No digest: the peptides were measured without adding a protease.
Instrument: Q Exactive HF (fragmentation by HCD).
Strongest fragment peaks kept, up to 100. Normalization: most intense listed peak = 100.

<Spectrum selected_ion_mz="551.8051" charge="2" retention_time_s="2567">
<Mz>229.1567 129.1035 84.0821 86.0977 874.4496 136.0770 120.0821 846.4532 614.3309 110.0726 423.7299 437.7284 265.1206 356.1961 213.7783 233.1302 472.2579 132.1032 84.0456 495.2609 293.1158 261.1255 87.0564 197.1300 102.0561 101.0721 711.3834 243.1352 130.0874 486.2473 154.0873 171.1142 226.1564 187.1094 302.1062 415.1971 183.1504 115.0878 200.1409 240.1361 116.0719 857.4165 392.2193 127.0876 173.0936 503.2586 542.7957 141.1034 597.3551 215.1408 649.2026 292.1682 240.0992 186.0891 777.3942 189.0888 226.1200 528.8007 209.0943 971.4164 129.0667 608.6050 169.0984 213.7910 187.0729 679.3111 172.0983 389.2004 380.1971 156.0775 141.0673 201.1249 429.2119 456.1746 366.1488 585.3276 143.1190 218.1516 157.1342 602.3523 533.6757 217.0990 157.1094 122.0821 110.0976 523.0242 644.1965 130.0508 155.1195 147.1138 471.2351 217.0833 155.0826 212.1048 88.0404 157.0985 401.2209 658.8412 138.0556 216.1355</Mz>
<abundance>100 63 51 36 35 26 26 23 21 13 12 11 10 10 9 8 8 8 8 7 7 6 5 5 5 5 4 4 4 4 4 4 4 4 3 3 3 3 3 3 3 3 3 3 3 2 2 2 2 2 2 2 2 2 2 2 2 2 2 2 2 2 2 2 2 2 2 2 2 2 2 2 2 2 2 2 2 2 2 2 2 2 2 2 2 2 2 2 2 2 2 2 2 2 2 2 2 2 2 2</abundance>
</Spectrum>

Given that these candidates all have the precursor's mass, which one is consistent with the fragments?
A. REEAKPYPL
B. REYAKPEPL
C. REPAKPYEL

Final answer: A, REEAKPYPL.

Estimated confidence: 0.99
What each peak is: 84.0456 = imm(E-H2O) | 84.0821 = imm(K-NH3) | 86.0977 = imm(L/I) | 102.0561 = imm(E) | 132.1032 = y1 | 136.0770 = imm(Y) | 229.1567 = y2 | 356.1961 = b6++ | 392.2193 = y3 | 415.1971 = b3 | 429.2119 = b7-NH3++ | 437.7284 = b7++ | 542.7957 = parent-H2O++ | 614.3309 = b5 | 711.3834 = b6 | 846.4532 = a7 | 857.4165 = b7-NH3 | 874.4496 = b7